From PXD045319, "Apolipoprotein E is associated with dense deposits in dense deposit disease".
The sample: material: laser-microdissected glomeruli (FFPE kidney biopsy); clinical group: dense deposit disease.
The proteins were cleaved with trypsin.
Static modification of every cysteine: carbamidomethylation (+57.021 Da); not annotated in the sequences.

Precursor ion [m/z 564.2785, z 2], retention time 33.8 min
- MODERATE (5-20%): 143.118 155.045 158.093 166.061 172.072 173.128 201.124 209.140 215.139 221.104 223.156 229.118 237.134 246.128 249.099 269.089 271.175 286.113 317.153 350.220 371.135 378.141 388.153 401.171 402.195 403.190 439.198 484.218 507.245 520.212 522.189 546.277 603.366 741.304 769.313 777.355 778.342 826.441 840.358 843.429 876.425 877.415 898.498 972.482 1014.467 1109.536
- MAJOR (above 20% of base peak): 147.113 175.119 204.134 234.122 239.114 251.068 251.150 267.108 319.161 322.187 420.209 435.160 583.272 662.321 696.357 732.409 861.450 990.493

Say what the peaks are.
y1: 175.119
y5: 603.366
y6: 732.409
y7: 861.450
y8: 990.493
b2: 267.108
b6: 769.313
b7: 840.358
y1-NH3: 158.093
y2-NH3: 271.175
y7-H2O: 843.429
y8-H2O: 972.482
b2-H2O: 249.099
b3-H2O: 378.141
a2: 239.114

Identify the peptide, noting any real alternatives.
HEEEMLALR [99%]

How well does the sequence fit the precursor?
By calculation the m/z is 564.2793, which means an error of -1.5 ppm.

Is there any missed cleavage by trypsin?
Zero.

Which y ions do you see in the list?
y1, y5, y6, y7 and y8.

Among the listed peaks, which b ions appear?
b2, b6 and b7.